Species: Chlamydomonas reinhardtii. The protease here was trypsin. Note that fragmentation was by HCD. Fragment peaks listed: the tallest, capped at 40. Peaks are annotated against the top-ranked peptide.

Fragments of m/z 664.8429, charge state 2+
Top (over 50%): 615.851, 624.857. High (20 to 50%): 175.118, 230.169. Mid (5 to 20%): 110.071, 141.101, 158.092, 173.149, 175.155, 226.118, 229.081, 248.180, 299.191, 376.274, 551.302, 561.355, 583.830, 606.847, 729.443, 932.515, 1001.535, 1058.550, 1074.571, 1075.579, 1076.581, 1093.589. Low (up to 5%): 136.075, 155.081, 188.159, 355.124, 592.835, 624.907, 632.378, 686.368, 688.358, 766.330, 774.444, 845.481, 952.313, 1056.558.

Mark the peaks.
p-H3PO4 2+	615.851
intact tag	230.169
y1	175.118
y1-NH3	158.092
y10	932.515
b6-H2O	766.330
y9	845.481
b6-H3PO4	686.368
y8	774.444

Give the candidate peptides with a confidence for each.
[TMT6plex]-S[Phospho]SAAASVASIR - 98%